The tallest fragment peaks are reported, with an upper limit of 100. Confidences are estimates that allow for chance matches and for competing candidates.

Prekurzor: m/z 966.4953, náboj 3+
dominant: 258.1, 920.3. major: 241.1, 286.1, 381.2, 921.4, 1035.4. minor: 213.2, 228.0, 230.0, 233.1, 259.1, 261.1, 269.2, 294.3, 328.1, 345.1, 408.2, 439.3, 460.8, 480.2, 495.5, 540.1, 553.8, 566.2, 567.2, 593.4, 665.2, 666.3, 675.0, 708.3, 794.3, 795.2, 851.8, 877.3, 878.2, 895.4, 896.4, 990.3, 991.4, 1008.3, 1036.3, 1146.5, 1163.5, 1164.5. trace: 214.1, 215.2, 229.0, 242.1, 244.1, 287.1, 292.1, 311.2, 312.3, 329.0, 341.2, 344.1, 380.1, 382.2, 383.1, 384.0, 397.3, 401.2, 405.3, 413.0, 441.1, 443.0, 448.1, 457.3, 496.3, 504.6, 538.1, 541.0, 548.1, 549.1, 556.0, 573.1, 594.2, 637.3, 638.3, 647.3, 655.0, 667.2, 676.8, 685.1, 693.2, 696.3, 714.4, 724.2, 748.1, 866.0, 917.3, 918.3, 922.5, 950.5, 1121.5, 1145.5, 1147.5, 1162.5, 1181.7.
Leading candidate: WVPYFSAVETIINLTQDPDDLVSFK
Reliability: 99%
Modifications: none; Calculated mass: 2896.4535 Da; Error: +3.7 ppm; Explained intensity: 43%; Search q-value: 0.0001; Species: Bacillus subtilis; Residues whose order the peaks leave open: W1-V2, P3-V8, E9-T15, P18-D19, F24-K25
Annotation:
241.1 → y4(2+)
258.1 → a2
286.1 → b2
294.3 → y2
381.2 → y3
382.2 → y3 iso1
460.8 → y8(2+)
480.2 → y4
593.4 → y5
594.2 → y5 iso1
708.3 → y6
920.3 → y8
921.4 → y8 iso1
950.5 → b8
1035.4 → y9
1036.3 → y9 iso1
1145.5 → y10-18
1146.5 → y10-17
1147.5 → y10-17 iso1
1162.5 → b10-18
1163.5 → y10
1164.5 → y10 iso1

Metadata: Material from Bacillus subtilis subsp. subtilis NCIB 3610 = ATCC 6051 = DSM 10 was analysed. The sample: strain: NCIB 3610; material: pellicle biofilm cells; time: 32 h. Digestion of the proteins employed trypsin. Note that fragmentation was by HCD. Expect fragment mass errors of up to 0.5 m/z.